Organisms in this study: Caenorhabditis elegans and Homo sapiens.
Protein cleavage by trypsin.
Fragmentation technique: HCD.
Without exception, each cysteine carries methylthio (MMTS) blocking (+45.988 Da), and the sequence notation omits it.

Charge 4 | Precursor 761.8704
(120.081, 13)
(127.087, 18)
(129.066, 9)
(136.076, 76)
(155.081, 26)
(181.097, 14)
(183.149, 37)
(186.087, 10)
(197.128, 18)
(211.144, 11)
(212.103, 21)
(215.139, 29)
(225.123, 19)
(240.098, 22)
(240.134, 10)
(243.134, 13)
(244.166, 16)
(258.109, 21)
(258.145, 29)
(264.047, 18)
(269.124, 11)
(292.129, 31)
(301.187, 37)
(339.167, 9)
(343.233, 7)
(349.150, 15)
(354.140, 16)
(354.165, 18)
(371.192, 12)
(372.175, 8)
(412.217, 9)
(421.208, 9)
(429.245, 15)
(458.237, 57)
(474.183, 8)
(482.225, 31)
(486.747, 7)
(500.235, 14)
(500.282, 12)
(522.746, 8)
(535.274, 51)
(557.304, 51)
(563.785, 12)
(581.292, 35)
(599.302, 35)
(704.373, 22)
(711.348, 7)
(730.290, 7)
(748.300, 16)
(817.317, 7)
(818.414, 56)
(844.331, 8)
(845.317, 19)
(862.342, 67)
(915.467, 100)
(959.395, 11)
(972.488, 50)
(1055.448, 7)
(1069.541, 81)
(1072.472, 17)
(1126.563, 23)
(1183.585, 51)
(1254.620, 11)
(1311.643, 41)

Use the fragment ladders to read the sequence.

The neutral mass is 3043.452 Da for the 4+ precursor at m/z 761.8704.

y-ion ladder, read starting at the C-terminus, from H2O plus a proton (19.018):
y2 244.166: +225.148 = maybe K + P; order not shown
y3 301.187: +57.021 = G
y4 429.245: +128.058 = Q
y5 500.282: +71.037 = A
y6 557.304: +57.022 = G
y7 704.373: +147.069 = F
y 818.414: +114.041 = tentatively N, or G + G
y 915.467: +97.053 = P
y 972.488: +57.021 = G
y 1069.541: +97.053 = P
y 1126.563: +57.022 = G
y 1183.585: +57.022 = G
y 1254.620: +71.035 = A
y 1311.643: +57.023 = G
Subtracting the last y ion from MH+: 1732.82 = unidentified residues

b ladder, read from the N-terminal end, beginning with a proton (1.007):
b2 243.134: +242.127 = maybe E + L/I, or K + N; order not shown
b3 372.175: +129.041 = E
b4 500.235: +128.060 = Q
b5 599.302: +99.067 = V
b6 748.300: +148.998 = C(+45.99)
b7 862.342: +114.042 = N
b8 959.395: +97.053 = P
b9 1072.472: +113.077 = L/I

Across the two ladders, b 1072.472 to the complement of y 1311.643: 661.35 = unidentified residues

The steps fix <242.127>EQVCNPL<661.35>GAGGPGP<114.041>FGAQG<225.148>, where a mass stands for residues that they leave open. Mass does not tell L from I, so L stands for either.

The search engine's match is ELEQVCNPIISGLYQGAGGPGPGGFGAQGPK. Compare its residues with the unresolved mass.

- EL: calculated 242.127, observed 242.127
- ISGLYQ: calculated 661.344, observed 661.35
- GG: calculated 114.043, observed 114.041
- PK: calculated 225.148, observed 225.148
The peptide's calculated mass is 3043.453 Da.

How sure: near certain
Interpreted peaks: {"120.081": "imm F", "127.087": "int(GP-CO)", "129.066": "int(GA)", "136.076": "imm Y", "155.081": "int(GP)", "183.149": "int(PI-CO)", "186.087": "int(QG)", "211.144": "int(PI)", "212.103": "int(NP)", "215.139": "a2", "225.123": "b2-H2O", "240.098": "int(EQ-H2O)", "240.134": "int(ISG-H2O)", "243.134": "b2", "244.166": "y2", "258.109": "int(EQ)", "258.145": "int(ISG)", "264.047": "int(CN)", "269.124": "int(GGPG)", "292.129": "int(YQ)", "301.187": "y3", "349.150": "int(YQG)", "354.165": "b3-H2O", "371.192": "int(LEQ)", "372.175": "b3", "412.217": "y4-NH3", "421.208": "int(SGLY)", "429.245": "y4", "458.237": "y10^2", "474.183": "int(CNPI)", "482.225": "b4-H2O", "486.747": "y11^2", "500.235": "b4", "500.282": "y5", "535.274": "y12^2", "557.304": "y6", "563.785": "y13^2", "581.292": "b5-H2O", "599.302": "b5", "704.373": "y7", "730.290": "b6-H2O", "748.300": "b6", "818.414": "y9", "844.331": "b7-H2O", "845.317": "b7-NH3", "862.342": "b7", "915.467": "y10", "959.395": "b8", "972.488": "y11", "1055.448": "b9-NH3", "1069.541": "y12", "1072.472": "b9", "1126.563": "y13", "1183.585": "y14", "1254.620": "y15", "1311.643": "y16"}